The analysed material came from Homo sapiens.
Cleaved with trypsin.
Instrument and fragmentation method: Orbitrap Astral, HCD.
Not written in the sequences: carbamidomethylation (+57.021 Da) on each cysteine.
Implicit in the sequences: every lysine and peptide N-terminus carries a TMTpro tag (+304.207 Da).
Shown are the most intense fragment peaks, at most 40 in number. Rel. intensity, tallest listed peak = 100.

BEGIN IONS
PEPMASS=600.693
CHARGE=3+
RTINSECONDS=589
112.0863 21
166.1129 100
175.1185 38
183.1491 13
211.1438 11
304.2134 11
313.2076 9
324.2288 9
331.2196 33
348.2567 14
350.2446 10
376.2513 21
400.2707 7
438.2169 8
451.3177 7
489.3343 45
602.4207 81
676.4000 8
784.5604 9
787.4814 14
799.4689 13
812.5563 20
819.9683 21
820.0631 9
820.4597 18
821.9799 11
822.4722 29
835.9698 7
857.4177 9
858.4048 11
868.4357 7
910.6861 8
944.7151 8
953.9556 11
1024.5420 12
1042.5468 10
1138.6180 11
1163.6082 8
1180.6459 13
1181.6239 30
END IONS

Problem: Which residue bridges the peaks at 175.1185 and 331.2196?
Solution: That is a gap of 156.1011, so it matches arginine (R) (residue mass 156.1011).

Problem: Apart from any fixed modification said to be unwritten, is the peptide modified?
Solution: No modifications to list.

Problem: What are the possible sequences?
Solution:
- ALLPLLQAETDRR - very high, 99%

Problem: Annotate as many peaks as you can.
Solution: y_1+ = 175.12, y_2+ = 331.22, y_2++ = 166.11, y_7++ = 438.22, b_1+ = 376.25, b_2+ = 489.33, b_3+ = 602.42, b_5+ = 812.56, y_2-H2O+ = 313.21, y_7-H2O+ = 857.42, y_7-NH3+ = 858.40, y_10-H2O+ = 1180.65, y_10-NH3+ = 1181.62, a_1+ = 348.26, a_5+ = 784.56, internal LP-CO = 183.15, internal LP = 211.14, internal LLP = 324.23, immonium R-NH3 = 112.09

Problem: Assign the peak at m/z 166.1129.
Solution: The ion observed at m/z 166.1129 is y_2++. It represents the last 2 residues (RR), charge 2+.

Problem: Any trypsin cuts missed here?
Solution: 1: after R12.